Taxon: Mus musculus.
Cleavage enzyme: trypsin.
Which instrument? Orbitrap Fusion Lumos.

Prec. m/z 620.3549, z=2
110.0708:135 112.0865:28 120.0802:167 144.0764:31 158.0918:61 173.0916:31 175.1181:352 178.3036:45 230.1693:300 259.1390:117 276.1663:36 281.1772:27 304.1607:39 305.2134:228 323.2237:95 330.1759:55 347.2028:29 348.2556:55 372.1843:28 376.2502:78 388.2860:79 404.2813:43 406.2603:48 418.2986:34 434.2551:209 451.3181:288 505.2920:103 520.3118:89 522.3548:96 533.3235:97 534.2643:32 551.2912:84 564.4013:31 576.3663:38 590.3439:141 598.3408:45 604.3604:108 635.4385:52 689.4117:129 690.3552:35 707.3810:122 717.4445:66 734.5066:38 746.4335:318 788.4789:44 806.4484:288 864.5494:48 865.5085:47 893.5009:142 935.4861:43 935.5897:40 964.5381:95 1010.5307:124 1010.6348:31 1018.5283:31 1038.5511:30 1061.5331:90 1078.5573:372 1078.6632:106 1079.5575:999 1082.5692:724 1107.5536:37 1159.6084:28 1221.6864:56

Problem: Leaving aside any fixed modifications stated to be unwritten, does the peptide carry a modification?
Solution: Yes. The peptide carries the following: a TMTpro tag on the N-terminus.

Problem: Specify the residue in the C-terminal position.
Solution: It is arginine (R).

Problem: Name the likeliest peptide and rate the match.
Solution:
- (+304.21)-EVGVGFATR [0.99]

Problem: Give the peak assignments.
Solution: {"R-NH3 immonium": 112.0865, "F immonium": 120.0802, "y1-NH3": 158.0918, "y1": 175.1181, "y2-NH3": 259.1390, "y2": 276.1663, "whole tag": 305.2134, "y3-NH3": 330.1759, "y3": 347.2028, "a1": 406.2603, "b1": 434.2551, "b2": 533.3235, "y5-NH3": 534.2643, "y5": 551.2912, "b3": 590.3439, "b4": 689.4117, "y7-NH3": 690.3552, "y7": 707.3810, "b5": 746.4335, "y8": 806.4484, "a6": 865.5085, "b6": 893.5009, "b7": 964.5381}

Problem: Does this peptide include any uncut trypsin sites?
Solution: No, none.

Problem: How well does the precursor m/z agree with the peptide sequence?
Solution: Theory gives m/z 620.3545; the error is then +0.7 ppm.